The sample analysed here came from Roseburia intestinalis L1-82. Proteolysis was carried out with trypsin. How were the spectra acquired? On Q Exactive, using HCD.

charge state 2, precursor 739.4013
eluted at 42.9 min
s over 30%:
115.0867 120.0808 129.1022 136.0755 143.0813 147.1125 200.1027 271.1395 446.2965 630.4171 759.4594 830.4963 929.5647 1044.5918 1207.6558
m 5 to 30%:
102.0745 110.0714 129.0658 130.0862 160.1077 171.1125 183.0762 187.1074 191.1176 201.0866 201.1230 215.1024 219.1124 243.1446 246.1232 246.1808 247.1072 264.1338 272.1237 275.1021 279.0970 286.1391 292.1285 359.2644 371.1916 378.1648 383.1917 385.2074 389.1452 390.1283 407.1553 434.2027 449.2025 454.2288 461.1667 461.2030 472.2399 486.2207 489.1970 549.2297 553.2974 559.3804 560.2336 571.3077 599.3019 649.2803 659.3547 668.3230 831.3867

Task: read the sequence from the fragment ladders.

The 2+ precursor at m/z 739.4013 corresponds to a neutral mass of 1476.788 Da.

With water plus a proton (19.018) as the starting point, the y ladder from the C-terminus reads:
y1 147.1125: +128.0947 = K
y2 246.1808: +99.0683 = V
y3 359.2644: +113.0836 = L/I
y4 446.2965: +87.0321 = S
y5 559.3804: +113.0839 = L/I
y6 630.4171: +71.0367 = A
y7 759.4594: +129.0423 = E
y8 830.4963: +71.0369 = A
y9 929.5647: +99.0684 = V
y10 1044.5918: +115.0271 = D
y11 1207.6558: +163.0640 = Y
Last y ion to MH+: 270.14 = a gap that fits N + R (order open)

b ions, from the N-terminus, starting at a proton (1.007):
b2 143.0813: +142.0740 = tentatively A + A
b3 271.1395: +128.0582 = Q
b4 434.2027: +163.0632 = Y
b5 549.2297: +115.0270 = D

These steps get as far as <142.0740>QYDVAEALSLVK, leaving the gaps open. Leu and Ile weigh the same, so both are written L.

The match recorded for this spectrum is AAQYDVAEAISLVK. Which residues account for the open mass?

Gap 142.0740 -> AA (142.074)
The whole peptide comes to 1476.782 Da, against 1476.788 measured.

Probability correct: 99%
What each peak is:
ion	m/z
a2	115.0867
y1-H2O	129.1022
y1-NH3	130.0862
immonium Y	136.0755
b2	143.0813
y1	147.1125
internal VA	171.1125
internal AE-H2O	183.0762
internal DV-CO	187.1074
internal AQ	200.1027
internal AE	201.0866
internal IS	201.1230
internal DV	215.1024
a3	243.1446
y2	246.1808
internal QY-CO	264.1338
b3	271.1395
internal AEA	272.1237
internal YD	279.0970
internal DVA	286.1391
internal QY	292.1285
y3	359.2644
internal VAEA	371.1916
internal YDV	378.1648
internal AEAI	385.2074
internal QYD	407.1553
b4	434.2027
y4	446.2965
internal YDVA	449.2025
b5	549.2297
y5	559.3804
y6	630.4171
y12-H2O++	659.3547
y7	759.4594
y8	830.4963
y9	929.5647
y10	1044.5918
y11	1207.6558